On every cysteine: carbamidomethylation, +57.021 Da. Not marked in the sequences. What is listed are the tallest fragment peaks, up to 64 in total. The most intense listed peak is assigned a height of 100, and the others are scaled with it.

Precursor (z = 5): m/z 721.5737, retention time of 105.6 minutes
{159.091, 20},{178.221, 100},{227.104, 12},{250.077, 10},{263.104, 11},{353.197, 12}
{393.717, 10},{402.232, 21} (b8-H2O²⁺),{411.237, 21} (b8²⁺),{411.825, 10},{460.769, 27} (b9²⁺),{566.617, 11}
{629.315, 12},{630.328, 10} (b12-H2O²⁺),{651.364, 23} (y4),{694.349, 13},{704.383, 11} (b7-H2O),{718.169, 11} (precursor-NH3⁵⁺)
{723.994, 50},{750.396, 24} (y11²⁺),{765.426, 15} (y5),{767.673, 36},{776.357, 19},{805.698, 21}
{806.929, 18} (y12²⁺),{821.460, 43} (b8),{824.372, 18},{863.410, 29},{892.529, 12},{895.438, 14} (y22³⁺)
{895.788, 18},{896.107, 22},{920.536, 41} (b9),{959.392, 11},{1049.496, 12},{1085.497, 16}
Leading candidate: GPRPVQSVVPEMEESGAQLLLEMLTFNPHK[+114.0429]R - 60%

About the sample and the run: In terms of species, the sample is from Homo sapiens. Experimental condition: strain: HEK293T; material: cells; genotype: mysterin RING finger mutant (H4014N) overexpression; extract: K-ε-GG ubiquitin remnant peptide enrichment. For digestion, trypsin was used. Instrument: Orbitrap Fusion Lumos, HCD.